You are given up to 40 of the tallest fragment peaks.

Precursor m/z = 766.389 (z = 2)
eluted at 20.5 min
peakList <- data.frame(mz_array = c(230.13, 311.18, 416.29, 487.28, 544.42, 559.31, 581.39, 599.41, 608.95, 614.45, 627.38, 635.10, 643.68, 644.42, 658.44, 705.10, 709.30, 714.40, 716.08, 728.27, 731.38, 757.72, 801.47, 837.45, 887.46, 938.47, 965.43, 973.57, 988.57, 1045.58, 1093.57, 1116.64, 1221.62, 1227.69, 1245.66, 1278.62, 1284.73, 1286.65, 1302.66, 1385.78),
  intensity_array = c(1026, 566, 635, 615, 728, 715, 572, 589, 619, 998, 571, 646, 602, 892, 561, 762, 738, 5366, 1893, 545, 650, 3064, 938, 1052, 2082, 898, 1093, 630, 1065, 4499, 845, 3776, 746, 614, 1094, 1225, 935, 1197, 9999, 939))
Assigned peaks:
559.31 → y5
658.44 → y6 +V
887.46 → y8 +GD(+57.02)
988.57 → y9 +T
1045.58 → y10 +G
1116.64 → y11 +A
1245.66 → y12 +E
1302.66 → y13 +G
716.08 → y14 2+ +K
230.13 → b2 +TK
416.29 → b4 +GE
487.28 → b5 +A
544.42 → b6 +G
973.57 → b10
1286.65 → b13 +NQA
1385.78 → b14 +V
1227.69 → y12-H2O
614.45 → y12-H2O 2+
1284.73 → y13-H2O
627.38 → b7-H2O
757.72 → parent-H2O 2+
Interpretation: TKGEAGTGD(+57.02)VNQAVK, probability 0.75

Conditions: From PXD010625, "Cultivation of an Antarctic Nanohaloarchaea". Experimental condition: run type: fraction series; organism: Candidatus Nanohaloarchaeum antarcticus with Halorubrum lacusprofundi (enrichment co-culture); material: cells (whole cell protein extract); extract: SDS-PAGE gel slice, in-gel trypsin digest; fraction: gel slice below 52 kDa. Digestion was done with trypsin. Instrument for these spectra: Orbitrap Fusion Lumos. Low-resolution MS/MS; allow 0.5 m/z on fragment masses.